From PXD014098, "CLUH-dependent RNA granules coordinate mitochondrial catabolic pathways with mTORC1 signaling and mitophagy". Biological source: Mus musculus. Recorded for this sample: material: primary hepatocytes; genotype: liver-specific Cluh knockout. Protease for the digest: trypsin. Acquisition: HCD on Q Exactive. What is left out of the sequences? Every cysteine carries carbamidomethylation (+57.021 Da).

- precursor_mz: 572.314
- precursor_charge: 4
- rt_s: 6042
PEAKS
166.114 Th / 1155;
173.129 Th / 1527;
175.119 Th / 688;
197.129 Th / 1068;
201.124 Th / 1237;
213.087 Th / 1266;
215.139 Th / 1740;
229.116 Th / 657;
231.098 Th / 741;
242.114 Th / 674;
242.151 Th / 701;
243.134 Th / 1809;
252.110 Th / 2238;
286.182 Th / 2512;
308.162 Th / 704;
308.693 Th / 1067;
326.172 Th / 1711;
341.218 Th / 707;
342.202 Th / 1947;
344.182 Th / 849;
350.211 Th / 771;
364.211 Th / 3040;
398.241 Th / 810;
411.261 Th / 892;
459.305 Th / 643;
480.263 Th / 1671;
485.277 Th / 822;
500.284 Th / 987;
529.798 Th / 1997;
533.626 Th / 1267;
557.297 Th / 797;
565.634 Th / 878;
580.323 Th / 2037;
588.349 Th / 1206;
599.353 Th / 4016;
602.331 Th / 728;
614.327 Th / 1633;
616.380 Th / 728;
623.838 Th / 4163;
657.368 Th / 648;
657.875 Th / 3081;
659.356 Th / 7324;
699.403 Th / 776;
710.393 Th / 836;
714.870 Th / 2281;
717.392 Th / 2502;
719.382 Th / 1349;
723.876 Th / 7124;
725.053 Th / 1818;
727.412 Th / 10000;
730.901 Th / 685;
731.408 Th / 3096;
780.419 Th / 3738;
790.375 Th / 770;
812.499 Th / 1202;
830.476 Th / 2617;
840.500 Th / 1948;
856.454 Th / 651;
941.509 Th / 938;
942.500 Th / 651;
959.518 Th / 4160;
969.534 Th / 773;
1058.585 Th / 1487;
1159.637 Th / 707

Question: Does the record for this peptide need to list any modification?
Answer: No modifications to list.

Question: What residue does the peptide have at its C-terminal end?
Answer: K (lysine).

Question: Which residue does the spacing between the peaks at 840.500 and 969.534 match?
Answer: A gap of 129.034 fits glutamate (E), residue mass 129.043.

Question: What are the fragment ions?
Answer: y4 459.305, y5 588.349, y6 717.392, y7 830.476, y8 959.518, y8^2 480.263, y9 1058.585, y9^2 529.798, y10 1159.637, y10^2 580.323, y11^2 623.838, y12^2 659.356, y13^2 723.876, y14^2 780.419, y19^3 725.053, b2 243.134, b4 500.284, b5 599.353, b6 727.412, b6^2 364.211, b7 840.500, b8 969.534, b8^2 485.277, y8-H2O 941.509, y8-NH3 942.500, y13-H2O^2 714.870, b6-NH3 710.393, a2 215.139, a7 812.499, TV-CO internal 173.129, TV internal 201.124, QI internal 242.151, VQI internal 341.218, VEI internal 342.202

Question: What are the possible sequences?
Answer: IERTVQIEASTVEIEERGVK [99%]